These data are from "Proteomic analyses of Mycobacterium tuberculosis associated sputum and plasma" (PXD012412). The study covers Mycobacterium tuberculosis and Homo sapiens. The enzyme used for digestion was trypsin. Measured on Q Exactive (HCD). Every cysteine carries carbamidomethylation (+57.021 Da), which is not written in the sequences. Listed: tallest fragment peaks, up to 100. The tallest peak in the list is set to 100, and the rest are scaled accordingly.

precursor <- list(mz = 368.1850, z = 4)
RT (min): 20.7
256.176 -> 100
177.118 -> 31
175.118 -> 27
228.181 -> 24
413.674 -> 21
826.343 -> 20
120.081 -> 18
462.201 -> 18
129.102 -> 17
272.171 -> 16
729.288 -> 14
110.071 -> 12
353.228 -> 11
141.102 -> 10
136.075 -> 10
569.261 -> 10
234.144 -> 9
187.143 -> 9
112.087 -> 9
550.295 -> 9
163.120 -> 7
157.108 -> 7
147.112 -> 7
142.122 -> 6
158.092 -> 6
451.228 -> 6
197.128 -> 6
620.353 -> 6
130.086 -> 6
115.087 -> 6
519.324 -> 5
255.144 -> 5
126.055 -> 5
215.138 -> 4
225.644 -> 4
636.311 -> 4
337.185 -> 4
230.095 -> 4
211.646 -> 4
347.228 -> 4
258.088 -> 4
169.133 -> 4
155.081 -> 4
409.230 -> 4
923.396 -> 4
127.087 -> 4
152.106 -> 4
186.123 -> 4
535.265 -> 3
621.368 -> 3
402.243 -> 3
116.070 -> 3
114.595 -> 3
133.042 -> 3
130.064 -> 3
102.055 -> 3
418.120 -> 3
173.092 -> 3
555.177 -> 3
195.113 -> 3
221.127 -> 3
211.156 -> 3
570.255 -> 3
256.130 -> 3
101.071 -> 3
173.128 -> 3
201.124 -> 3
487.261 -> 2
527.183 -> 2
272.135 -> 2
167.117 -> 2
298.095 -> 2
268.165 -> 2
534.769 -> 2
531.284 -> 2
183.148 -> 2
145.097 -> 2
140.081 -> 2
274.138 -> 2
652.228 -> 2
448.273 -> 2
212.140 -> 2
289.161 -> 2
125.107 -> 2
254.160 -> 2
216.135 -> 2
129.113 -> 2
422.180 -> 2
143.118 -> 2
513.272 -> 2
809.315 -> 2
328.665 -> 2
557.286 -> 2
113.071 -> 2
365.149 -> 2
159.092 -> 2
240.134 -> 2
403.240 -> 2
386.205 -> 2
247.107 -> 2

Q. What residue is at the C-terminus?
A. It is arginine (R).

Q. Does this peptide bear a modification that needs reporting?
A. No reportable modification.

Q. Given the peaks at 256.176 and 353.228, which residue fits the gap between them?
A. They sit 97.052 apart, and that matches proline (P) (residue mass 97.053).

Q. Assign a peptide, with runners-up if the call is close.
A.
  RVPPPPPCCHPR	99%

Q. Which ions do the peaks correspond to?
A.
ion	m/z
imm H	110.071
imm R-NH3	112.087
b2-NH3 2+	120.081
a1	129.113
imm C(cam)	133.042
y1-H2O	157.108
y1-NH3	158.092
int PP-CO	167.117
int VP-CO	169.133
y1	175.118
b3 2+	177.118
int PP	195.113
int VP	197.128
b4 2+	225.644
a2	228.181
int PC-CO	230.095
y2-H2O	254.160
y2-NH3	255.144
b2	256.176
int PC	258.088
y2	272.171
int CH	298.095
b3	353.228
y5 2+	365.149
y3	409.230
y6 2+	413.674
int PCC	418.120
y7 2+	462.201
int PCCH	555.177
y4	569.261
int PPCCH	652.228
y5	729.288
y6-NH3	809.315
y6	826.343
y7	923.396

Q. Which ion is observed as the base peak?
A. It is b2 at m/z 256.176: the first 2 residues (RV), charge 1+.

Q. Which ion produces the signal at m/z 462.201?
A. The m/z 462.201 peak is y7 2+, meaning the last 7 residues (PPCCHPR), charge 2+.